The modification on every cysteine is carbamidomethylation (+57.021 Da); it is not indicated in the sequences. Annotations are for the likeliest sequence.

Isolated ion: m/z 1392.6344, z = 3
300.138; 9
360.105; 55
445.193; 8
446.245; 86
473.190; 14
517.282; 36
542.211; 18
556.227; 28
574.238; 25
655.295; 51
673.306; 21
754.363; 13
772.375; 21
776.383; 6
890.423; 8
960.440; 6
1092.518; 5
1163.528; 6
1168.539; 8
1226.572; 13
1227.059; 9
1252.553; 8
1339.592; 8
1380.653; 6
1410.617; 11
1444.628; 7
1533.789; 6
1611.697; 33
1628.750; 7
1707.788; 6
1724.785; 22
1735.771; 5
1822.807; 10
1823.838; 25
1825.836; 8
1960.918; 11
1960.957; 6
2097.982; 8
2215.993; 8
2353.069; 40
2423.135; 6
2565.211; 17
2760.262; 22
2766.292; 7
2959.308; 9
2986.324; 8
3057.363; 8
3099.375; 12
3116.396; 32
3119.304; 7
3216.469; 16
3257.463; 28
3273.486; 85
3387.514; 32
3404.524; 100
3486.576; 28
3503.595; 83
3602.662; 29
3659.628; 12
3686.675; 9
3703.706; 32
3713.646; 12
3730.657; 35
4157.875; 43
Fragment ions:
* 446.245 = y4+
* 517.282 = y5+ +A
* 776.383 = y7+ +CV
* 890.423 = y8+ +N
* 1092.518 = y10+ +TT
* 1252.553 = y11+ +C
* 1339.592 = y12+ +S
* 1410.617 = y13+ +A
* 1611.697 = y15+ +SN
* 1724.785 = y16+ +I
* 1823.838 = y17+ +V
* 1960.918 = y18+ +H
* 2097.982 = y19+ +H
* 2760.262 = y25+
* 1380.653 = y25++
* 3216.469 = y29+
* 3273.486 = y30+ +G
* 3404.524 = y31+ +M
* 3503.595 = y32+ +V
* 3602.662 = y33+ +V
* 3703.706 = y34+ +T
* 360.105 = b3+ +DED
* 473.190 = b4+ +I
* 574.238 = b5+ +T
* 673.306 = b6+ +V
* 772.375 = b7+ +V
* 960.440 = b9+ +MG
* 1707.788 = b15+
* 1822.807 = b16+ +D
* 2215.993 = b20+
* 2353.069 = b21+ +H
* 1226.572 = b22++ +V
* 2565.211 = b23+ +I
* 2766.292 = b25+ +SN
* 3659.628 = b33+
* 3730.657 = b34+ +A
* 2986.324 = y27-NH3+
* 3099.375 = y28-H2O+
* 1628.750 = y30-NH3++
* 3387.514 = y31-NH3+
* 3486.576 = y32-NH3+
* 3686.675 = y34-NH3+
* 556.227 = b5-H2O+
* 655.295 = b6-H2O+
* 754.363 = b7-H2O+
* 3713.646 = b34-NH3+
* 445.193 = a4+
* 300.138 = int. APM
Best hit: DEDITVVMGVNQDKYDAANHHVISNASCTTNCVAPMAK - 0.99
Modifications: only the fixed ones
Theoretical neutral mass: 4174.8816 Da
Precursor mass error: -0.1 ppm
Bonds covered: 23 of 37
Protein's organism: Streptomyces rimosus
Measured neutral mass: 4174.881 Da
Residues the ladder does not order: D1-D3, V10-D13, K14-Y15, A17-N19, S24-N25, C32-V33, P35-K38

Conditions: The material is from Streptomyces rimosus subsp. rimosus. The sample: material: cells. Digestion was done with trypsin. MS instrument: Q Exactive HF. Fragment m/z values are singly charged equivalents where a charge could be assigned, and as recorded otherwise.